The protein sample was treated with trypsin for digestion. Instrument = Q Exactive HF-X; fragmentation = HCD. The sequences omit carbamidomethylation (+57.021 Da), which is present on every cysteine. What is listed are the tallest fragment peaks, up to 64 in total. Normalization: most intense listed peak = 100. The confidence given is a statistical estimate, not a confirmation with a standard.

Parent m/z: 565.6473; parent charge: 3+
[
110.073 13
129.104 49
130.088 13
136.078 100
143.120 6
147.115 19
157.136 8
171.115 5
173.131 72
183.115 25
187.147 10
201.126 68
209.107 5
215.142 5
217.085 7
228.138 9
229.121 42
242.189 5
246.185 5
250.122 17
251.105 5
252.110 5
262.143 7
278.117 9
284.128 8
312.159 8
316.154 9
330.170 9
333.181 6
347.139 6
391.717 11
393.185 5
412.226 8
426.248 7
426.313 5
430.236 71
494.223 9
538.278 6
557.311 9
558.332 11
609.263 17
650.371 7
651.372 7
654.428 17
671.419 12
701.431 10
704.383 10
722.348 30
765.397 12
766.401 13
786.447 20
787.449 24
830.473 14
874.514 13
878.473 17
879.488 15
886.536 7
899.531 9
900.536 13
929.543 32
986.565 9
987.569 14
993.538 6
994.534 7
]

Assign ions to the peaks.
- 147.115: y1
- 262.143: y2
- 393.185: y3
- 609.263: y5
- 722.348: y6
- 426.313: b4
- 654.428: b6
- 874.514: b8
- 129.104: y1-H2O
- 130.088: y1-NH3
- 766.401: b14-NH3 2+
- 312.159: internal LDT-H2O
- 330.170: internal LDT
- 136.078: imm Y

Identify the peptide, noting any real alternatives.
KVVVLDYGVLDTMDK [99%]

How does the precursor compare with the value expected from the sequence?
Using the theoretical m/z of 565.6393, one obtains an error of +14.2 ppm.